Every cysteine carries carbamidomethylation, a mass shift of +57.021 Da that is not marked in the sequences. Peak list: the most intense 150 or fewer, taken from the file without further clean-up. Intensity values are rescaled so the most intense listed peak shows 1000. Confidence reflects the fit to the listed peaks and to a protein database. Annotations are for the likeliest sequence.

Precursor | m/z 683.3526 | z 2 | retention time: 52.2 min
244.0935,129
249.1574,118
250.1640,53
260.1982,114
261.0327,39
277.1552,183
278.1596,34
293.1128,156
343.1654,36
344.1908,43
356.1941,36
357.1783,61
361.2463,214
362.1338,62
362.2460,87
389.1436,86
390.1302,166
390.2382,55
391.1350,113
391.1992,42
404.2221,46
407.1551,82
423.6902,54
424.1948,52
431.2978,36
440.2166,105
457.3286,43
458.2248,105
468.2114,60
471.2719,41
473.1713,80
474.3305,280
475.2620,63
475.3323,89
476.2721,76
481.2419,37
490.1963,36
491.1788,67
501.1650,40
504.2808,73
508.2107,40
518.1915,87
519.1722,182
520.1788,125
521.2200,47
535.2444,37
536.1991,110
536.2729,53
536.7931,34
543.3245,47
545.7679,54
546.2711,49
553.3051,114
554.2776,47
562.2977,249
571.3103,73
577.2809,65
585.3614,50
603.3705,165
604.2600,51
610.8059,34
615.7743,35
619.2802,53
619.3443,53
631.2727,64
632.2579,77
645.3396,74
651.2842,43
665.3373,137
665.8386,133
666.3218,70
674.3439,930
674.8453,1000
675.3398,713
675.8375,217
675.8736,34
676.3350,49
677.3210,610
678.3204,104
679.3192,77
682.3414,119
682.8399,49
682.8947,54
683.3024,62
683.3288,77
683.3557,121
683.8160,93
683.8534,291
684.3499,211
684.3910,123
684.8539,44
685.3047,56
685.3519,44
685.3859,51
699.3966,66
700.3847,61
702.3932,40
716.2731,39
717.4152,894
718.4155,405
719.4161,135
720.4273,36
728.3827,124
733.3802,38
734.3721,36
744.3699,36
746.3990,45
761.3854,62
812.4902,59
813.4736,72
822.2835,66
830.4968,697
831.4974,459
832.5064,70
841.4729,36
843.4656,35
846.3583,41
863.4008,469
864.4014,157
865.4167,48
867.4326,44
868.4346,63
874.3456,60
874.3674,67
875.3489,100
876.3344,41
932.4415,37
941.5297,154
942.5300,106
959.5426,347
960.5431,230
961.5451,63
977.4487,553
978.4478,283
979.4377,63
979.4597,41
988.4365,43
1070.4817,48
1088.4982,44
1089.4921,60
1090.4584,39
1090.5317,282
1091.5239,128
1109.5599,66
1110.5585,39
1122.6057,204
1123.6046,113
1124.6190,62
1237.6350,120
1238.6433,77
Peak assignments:
244.0935 b2
260.1982 y2
293.1128 internal YE
357.1783 internal EIN
361.2463 y3
362.2460 y3 13C
389.1436 b3-H2O
390.1302 b3-NH3
407.1551 b3
458.2248 internal NELT
471.2719 y8-H2O++
474.3305 y4
475.3323 y4 13C
518.1915 b4-H2O
519.1722 b4-NH3
520.1788 b4-NH3 13C
536.1991 b4
585.3614 y5-H2O
603.3705 y5
610.8059 y10-NH3++
631.2727 b5-H2O
632.2579 b5-NH3
674.3439 parent-H2O++
674.8453 parent-NH3++
699.3966 y6-H2O
700.3847 y6-NH3
717.4152 y6
718.4155 y6 13C
719.4161 y6 13C2
812.4902 y7-H2O
813.4736 y7-NH3
830.4968 y7
831.4974 y7 13C
832.5064 y7 13C2
874.3674 b7-H2O
875.3489 b7-NH3
941.5297 y8-H2O
942.5300 y8-H2O 13C
959.5426 y8
960.5431 y8 13C
961.5451 y8 13C2
988.4365 b8-NH3
1088.4982 b9-H2O
1089.4921 b9-H2O 13C
1122.6057 y9
1123.6046 y9 13C
1237.6350 y10
1238.6433 y10 13C
Peptide: QDYEINELTIK [near certain]
Chemical formula: C60H96N14O22
Mass error: +6.1 ppm
Share of listed intensity explained: 49%
Bonds covered: 9 of 10
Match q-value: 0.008
Residues the ladder does not order: I10-K11
Probable second peptide in the scan: LYINWDSAGTAR (2+), giving b2 277.1552, b3 390.2382, y5 475.2620, b4 504.2808, y6 562.2977, y7 677.3210, y8 863.4008, y9 977.4487, y10 1090.5317

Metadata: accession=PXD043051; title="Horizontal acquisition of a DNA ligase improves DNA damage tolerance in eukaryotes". Taxon: Adineta vaga. Recorded for this sample: material: whole animal soluble protein extract. Proteolytic enzyme: trypsin. Mass spectrometer: timsTOF Pro.